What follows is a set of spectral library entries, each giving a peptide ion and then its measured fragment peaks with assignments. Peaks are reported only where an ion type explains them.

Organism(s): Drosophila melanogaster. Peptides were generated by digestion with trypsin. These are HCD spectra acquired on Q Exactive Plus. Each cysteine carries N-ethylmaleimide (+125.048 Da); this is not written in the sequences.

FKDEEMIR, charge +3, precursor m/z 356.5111
84.045, 228 "E-18 immonium"
84.081, 458 "K-17 immonium"
86.097, 954 "L/I immonium"
88.040, 72 "D immonium"
102.055, 198 "E immonium"
104.053, 216 "M immonium"
112.087, 60 "R-17 immonium"
120.081, 1000 "F immonium"
158.093, 49 "y1-17"
175.119, 407 "y1"
276.170, 46 "b2"
288.203, 501 "y2"
419.244, 420 "y3"
451.724, 122 "y7-18^2"
460.730, 144 "y7^2"
548.286, 46 "y4"
649.284, 44 "b5"
792.358, 47 "y6"
Certainty: very strong, 99%

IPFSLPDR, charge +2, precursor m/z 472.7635
70.066, 670 "P immonium"
86.097, 1000 "L/I immonium"
88.040, 35 "D immonium"
112.087, 28 "R-17 immonium"
120.081, 229 "F immonium"
175.119, 237 "y1"
183.149, 146 "a2"
201.124, 29 "SL internal"
211.144, 127 "b2"
217.134, 256 "PF-28 internal"
245.129, 165 "PF internal"
314.150, 24 "PFS-18 internal"
332.161, 48 "PFS internal"
367.696, 23 "y6^2"
387.199, 166 "y3"
407.217, 100 "y7-18^2"
416.222, 784 "y7^2"
427.234, 29 "b4-18"
500.283, 56 "y4"
587.315, 406 "y5"
734.384, 356 "y6"
831.438, 127 "y7"
Certainty: very strong, 99%